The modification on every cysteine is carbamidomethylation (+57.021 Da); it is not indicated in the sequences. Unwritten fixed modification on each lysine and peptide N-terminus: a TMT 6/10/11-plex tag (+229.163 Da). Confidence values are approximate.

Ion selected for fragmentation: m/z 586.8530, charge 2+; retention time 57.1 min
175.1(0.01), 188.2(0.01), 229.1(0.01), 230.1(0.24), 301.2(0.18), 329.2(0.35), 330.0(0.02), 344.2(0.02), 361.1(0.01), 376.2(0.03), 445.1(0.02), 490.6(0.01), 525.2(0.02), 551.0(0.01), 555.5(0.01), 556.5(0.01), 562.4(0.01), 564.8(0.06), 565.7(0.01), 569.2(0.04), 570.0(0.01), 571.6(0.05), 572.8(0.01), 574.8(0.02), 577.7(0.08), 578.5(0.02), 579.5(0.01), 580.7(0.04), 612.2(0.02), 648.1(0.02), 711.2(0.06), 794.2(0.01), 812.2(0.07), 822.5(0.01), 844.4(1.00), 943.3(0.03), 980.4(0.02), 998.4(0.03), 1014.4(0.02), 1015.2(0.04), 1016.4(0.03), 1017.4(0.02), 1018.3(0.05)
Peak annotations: 648.1 y5 | 844.4 y7 | 329.2 b1 | 525.2 b3 | 612.2 b4 | 711.2 b5 | 812.2 b6 | 998.4 b7 | 344.2 y2-NH3 | 980.4 b7-H2O | 301.2 a1 | 577.7 precursor-H2O 2+
Match: VPVSVTWR (0.99)
PTMs: only the fixed ones | Chemical formula: C52[13C]4H90N13[15N]O13 | Precursor error: -0.2 ppm | Share of listed intensity explained: 68% | Cleavages seen: 6 of 7 | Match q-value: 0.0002 | Species: Mus musculus | Neutral mass: 1171.691 Da

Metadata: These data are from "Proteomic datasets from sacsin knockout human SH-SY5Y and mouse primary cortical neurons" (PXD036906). Biological source: Mus musculus. Digestion was done with trypsin. Method used for fragmentation: CID. Fragment m/z values are accurate only to about 0.5.